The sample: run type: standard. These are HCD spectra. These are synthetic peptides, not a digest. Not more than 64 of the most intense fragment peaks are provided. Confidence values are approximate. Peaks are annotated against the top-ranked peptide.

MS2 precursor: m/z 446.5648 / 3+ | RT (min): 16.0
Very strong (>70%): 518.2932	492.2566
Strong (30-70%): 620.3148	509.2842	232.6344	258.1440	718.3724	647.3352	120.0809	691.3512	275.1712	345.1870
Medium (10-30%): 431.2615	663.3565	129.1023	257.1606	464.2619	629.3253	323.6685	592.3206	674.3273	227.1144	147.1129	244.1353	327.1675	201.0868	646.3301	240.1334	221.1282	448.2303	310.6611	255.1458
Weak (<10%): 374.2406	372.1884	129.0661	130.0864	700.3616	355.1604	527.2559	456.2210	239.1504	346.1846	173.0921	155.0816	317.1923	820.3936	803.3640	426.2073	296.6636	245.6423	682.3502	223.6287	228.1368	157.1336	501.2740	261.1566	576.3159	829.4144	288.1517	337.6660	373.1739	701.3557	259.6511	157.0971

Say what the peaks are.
[(147.1129, "y1"), (275.1712, "y2"), (374.2406, "y3"), (431.2615, "y4"), (518.2932, "y5"), (259.6511, "y5²⁺"), (647.3352, "y6"), (718.3724, "y7"), (345.1870, "b3"), (492.2566, "b4"), (620.3148, "b5"), (310.6611, "b5²⁺"), (691.3512, "b6"), (820.3936, "b7"), (129.1023, "y1-H2O"), (130.0864, "y1-NH3"), (257.1606, "y2-H2O"), (258.1440, "y2-NH3"), (629.3253, "y6-H2O"), (700.3616, "y7-H2O"), (227.1144, "b2-NH3"), (674.3273, "b6-NH3"), (337.6660, "b6-NH3²⁺"), (803.3640, "b7-NH3"), (317.1923, "a3"), (464.2619, "a4"), (592.3206, "a5"), (663.3565, "a6"), (157.0971, "internal GV"), (173.0921, "internal AE-CO"), (201.0868, "internal AE"), (372.1884, "internal SGVQ"), (373.1739, "internal ESGV"), (120.0809, "immonium F")]

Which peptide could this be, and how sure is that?
- SRTFQAESGVQK (confidence 0.99)

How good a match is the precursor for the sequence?
m/z (calc) = 446.5651; error = -0.7 ppm.

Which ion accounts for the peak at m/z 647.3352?
Assignment for m/z 647.3352: y6, i.e. the last 6 residues (ESGVQK), charge 1+.

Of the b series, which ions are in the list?
b3, b4, b5, b6 and b7.

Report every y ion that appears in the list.
y1, y2, y3, y4, y5, y6 and y7.